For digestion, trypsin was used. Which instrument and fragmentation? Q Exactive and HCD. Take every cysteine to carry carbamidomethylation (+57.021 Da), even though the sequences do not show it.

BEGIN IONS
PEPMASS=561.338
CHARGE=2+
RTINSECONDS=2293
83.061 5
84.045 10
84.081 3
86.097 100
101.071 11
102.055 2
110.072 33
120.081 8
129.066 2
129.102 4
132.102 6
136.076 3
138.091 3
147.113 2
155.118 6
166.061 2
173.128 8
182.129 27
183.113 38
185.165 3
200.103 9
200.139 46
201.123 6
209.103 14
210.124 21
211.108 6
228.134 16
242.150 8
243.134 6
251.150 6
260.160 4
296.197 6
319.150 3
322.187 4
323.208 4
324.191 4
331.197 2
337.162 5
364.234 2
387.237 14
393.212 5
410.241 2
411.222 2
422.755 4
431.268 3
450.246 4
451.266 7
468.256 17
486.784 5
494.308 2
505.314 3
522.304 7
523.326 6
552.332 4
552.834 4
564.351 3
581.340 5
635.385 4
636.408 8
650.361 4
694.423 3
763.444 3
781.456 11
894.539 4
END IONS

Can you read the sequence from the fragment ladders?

Converting the precursor at m/z 561.338 (2+) to neutral mass gives 1120.661 Da.

Starting from water plus a proton (19.018), the y series reads from the C-terminus:
y1 132.102: +113.084 = L/I
y2 260.160: +128.058 = Q
y3 331.197: +71.037 = A
y4 468.256: +137.059 = H
y5 581.340: +113.084 = L/I
y6 694.423: +113.083 = L/I
y7 781.456: +87.033 = S
y8 894.539: +113.083 = L/I
End of the y ladder to MH+: 227.13 = a gap consistent with A + R, or L/I + N, or Q + V

Reading, N- to C-terminus: [gap 227.13]LSLLHAQL (unresolved stretches are given as masses). Mass does not tell L from I, so L stands for either.

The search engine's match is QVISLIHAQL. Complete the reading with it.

The gap of 227.13 is QV, calculated 227.127.
Whole peptide: calculated 1120.660 Da, measured 1120.661.

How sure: very high
Annotated peaks: 132.102 y1+; 260.160 y2+; 331.197 y3+; 468.256 y4+; 581.340 y5+; 694.423 y6+; 781.456 y7+; 894.539 y8+; 228.134 b2+; 242.150 y2-H2O+; 243.134 y2-NH3+; 450.246 y4-H2O+; 763.444 y7-H2O+; 210.124 b2-H2O+; 211.108 b2-NH3+; 323.208 b3-H2O+; 324.191 b3-NH3+; 410.241 b4-H2O+; 411.222 b4-NH3+; 523.326 b5-H2O+; 636.408 b6-H2O+; 387.237 b7-H2O++; 422.755 b8-H2O++; 486.784 b9-H2O++; 101.071 a1+; 200.139 a2+; 552.332 prec-H2O++; 173.128 IS-CO internal; 183.113 IS-H2O internal; 200.103 AQ internal; 201.123 IS internal; 209.103 HA internal; 251.150 IH internal; 322.187 IHA internal; 337.162 HAQ internal; 364.234 LIH internal; 451.266 SLIH internal; 84.045 imm. Q-NH3; 86.097 imm. L/I; 110.072 imm. H; 552.834 prec-H2O++ 13C